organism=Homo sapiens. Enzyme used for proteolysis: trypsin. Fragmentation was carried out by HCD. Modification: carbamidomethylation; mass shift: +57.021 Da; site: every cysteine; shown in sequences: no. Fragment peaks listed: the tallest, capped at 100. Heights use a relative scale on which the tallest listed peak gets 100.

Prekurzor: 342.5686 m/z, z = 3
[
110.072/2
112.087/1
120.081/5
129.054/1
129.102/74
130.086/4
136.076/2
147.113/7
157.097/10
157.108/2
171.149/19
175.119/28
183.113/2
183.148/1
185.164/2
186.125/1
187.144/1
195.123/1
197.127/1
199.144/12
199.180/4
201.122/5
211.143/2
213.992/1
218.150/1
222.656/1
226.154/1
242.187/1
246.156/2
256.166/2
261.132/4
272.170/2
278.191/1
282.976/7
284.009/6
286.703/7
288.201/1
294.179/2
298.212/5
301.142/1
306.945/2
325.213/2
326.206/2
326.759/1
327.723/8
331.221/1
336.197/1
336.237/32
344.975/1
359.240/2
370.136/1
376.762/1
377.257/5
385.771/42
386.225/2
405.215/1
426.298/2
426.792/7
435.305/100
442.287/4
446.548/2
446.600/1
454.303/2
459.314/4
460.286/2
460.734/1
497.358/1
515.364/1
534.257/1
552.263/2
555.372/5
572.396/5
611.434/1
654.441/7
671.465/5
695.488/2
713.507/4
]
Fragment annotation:
- y1 +R, 175.12
- y2 +R, 331.22
- y3 +K, 459.31
- y4 +I, 572.40
- y4 2+, 286.70
- y5 +V, 671.47
- y5 2+, 336.24
- y6 2+ +V, 385.77
- y7 2+ +V, 435.31
- b2 +GV, 157.10
- b3 +V, 256.17
- b5 +VV, 454.30
- b7 +IK, 695.49
- b8 2+ +R, 426.30
- y1-H2O, 157.11
- y3-NH3, 442.29
- y4-NH3, 555.37
- y4-NH3 2+, 278.19
- y5-NH3, 654.44
- y5-NH3 2+, 327.72
- y6-NH3 2+, 377.26
- y7-NH3 2+, 426.79
- a2, 129.10
- internal VV-CO, 171.15
- internal VV, 199.14
- internal IK, 242.19
- internal VVV, 298.21
- internal VIKR, 497.36
- immonium R-NH3, 112.09
Best hit: GVVVVIKRR (prob. 0.99)
Molecular formula: C46H88N16O10
Explained intensity: 79%
Protein's organism: Homo sapiens
Observed mass: 1024.684 Da
Order not shown by the fragments: G1-V2